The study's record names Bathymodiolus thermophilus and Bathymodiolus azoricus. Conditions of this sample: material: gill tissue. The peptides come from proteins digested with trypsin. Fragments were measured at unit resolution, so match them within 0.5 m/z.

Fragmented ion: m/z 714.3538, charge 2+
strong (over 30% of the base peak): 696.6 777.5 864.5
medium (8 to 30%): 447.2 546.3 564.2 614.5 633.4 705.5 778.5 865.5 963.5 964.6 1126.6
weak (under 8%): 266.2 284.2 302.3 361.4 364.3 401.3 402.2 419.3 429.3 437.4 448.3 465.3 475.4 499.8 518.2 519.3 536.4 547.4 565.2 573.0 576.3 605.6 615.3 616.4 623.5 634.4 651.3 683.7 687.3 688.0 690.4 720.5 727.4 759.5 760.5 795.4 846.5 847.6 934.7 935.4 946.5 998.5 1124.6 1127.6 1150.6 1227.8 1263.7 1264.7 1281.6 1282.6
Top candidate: EATYVSGSGTNTLK - high
Monoisotopic mass: 1426.6940 Da
Precursor error: -0.7 ppm
Share of listed intensity explained: 78%
Backbone bonds with an ion: 10 of 13
Observed mass: 1426.693 Da
Order taken from the database: E1-A2, T12-K14
Assignments: 284.2 b3-H2O | 361.4 y3 | 447.2 b4-H2O | 448.3 b4-H2O isotope | 465.3 b4 | 475.4 y4 | 536.4 a5 | 546.3 b5-H2O | 547.4 b5-H2O isotope | 564.2 b5 or y11 2+ | 576.3 y5 | 614.5 y12 2+ | 633.4 y6 | 634.4 y6 isotope | 651.3 b6 | 690.4 b7-H2O | 705.5 parent-H2O 2+ | 720.5 y7 | 759.5 y8-H2O | 760.5 y8-H2O isotope | 777.5 y8 | 778.5 y8 isotope | 795.4 b8 | 846.5 y9-H2O | 847.6 y9-H2O isotope | 864.5 y9 | 865.5 y9 isotope | 935.4 b10-H2O | 963.5 y10 | 964.6 y10 isotope | 1126.6 y11 | 1127.6 y11 isotope | 1150.6 b12-H2O | 1227.8 y12